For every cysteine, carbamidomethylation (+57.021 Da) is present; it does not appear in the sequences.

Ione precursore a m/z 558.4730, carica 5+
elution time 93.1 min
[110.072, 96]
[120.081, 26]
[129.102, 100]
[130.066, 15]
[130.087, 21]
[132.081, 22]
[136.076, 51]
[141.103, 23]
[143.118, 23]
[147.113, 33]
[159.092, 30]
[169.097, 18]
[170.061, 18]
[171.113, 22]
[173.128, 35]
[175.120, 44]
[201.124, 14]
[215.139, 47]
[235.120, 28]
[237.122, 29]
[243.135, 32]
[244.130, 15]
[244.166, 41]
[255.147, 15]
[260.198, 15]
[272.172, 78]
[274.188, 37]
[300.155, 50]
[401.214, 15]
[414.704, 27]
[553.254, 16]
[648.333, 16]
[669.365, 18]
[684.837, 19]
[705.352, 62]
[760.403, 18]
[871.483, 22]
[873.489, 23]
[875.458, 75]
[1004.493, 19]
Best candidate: WATHGIPATYNAHPHFSAQGKDEPR (0.60)
Observed mass: 2787.329 Da
Annotation:
y1+: 175.120
y2+: 272.172
y3+: 401.214
y12++: 684.837
b5+: 553.254
y2-NH3+: 255.147
b6-H2O+: 648.333
imm(H): 110.072
imm(F): 120.081
imm(Y): 136.076
imm(W): 159.092

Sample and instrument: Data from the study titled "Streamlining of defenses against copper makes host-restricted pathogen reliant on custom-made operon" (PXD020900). organism=Bordetella bronchiseptica. French press lysis; ultracentrifugation into soluble and insoluble fractions; short SDS-PAGE stacking, one gel slice per sample, in-gel trypsin digestion; nanoLC C18 500 mm, 170 min gradient; Q Exactive HCD top-15 DDA. Sample conditions: material: cells; medium: Stainer-Scholte medium. Protease for the digest: trypsin. The measurements were made on Q Exactive.